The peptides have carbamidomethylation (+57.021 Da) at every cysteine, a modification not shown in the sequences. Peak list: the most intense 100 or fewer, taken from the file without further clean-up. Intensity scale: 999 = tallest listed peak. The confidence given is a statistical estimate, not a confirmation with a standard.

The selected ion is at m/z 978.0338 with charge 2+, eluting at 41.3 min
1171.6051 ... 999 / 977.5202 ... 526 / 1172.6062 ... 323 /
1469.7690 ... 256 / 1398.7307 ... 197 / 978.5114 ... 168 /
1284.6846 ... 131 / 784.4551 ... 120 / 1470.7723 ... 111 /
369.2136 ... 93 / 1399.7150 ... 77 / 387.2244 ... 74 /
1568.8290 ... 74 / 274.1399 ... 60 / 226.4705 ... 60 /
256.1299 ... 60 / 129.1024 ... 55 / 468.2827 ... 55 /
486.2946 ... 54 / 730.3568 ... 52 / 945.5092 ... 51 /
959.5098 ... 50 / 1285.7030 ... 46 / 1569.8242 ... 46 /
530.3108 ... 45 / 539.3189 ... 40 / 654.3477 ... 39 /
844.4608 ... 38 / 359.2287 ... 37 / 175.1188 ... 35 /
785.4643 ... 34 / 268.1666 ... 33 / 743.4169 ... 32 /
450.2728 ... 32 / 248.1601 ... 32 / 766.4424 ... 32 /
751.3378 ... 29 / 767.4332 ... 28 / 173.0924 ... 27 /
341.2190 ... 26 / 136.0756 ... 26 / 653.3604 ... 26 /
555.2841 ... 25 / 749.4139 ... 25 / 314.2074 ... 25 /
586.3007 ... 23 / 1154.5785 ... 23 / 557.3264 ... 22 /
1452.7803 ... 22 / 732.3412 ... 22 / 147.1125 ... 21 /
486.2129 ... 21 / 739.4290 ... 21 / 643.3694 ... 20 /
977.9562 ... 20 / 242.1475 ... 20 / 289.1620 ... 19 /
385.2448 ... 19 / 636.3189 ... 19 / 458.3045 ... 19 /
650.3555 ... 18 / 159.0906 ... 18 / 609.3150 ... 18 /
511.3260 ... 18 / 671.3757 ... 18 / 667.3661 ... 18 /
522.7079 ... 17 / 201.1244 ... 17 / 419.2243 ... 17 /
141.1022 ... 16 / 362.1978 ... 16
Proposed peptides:
1) TATLVANLPETTGGVQLNR | very high
Elemental formula: C83H143N25O29; Theoretical neutral mass: 1954.0484 Da; Mass error: +2.4 ppm; Explained intensity: 68%; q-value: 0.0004; Observed mass: 1954.053 Da
Fragment ions: 1171.6051 is y11, 1172.6062 is y11 isotope, 1469.7690 is y14, 1398.7307 is y13, 1284.6846 is y12, 784.4551 is b8, 1470.7723 is y14 isotope, 369.2136 is b4-H2O, 387.2244 is b4, 1568.8290 is y15, 274.1399 is b3, 256.1299 is b3-H2O, 468.2827 is b5-H2O, 486.2946 is b5, 945.5092 is y9, 1569.8242 is y15 isotope, 530.3108 is y4, 539.3189 is b6-H2O, 654.3477 is b7-NH3, 844.4608 is y8, 359.2287 is a4, 175.1188 is y1, 785.4643 is b8 isotope, 743.4169 is y7, 766.4424 is b8-H2O, 767.4332 is b8-NH3, 173.0924 is b2, 341.2190 is internal-VQL, 653.3604 is b7-H2O, 314.2074 is internal-TLV, 586.3007 is y11^2, 1154.5785 is y11-NH3, 557.3264 is b6, 242.1475 is internal-QL, 289.1620 is y2, 385.2448 is internal-ATLV, 671.3757 is b7

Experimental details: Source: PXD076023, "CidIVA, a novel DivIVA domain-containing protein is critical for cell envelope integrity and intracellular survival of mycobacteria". Conditions of this sample: organism: Mycobacterium smegmatis; material: cell lysate immunoprecipitate; treatment: anti-FLAG pull-down; time: 12 h growth. Digestion: trypsin. Spectra from orbitrap, fragmentation method HCD.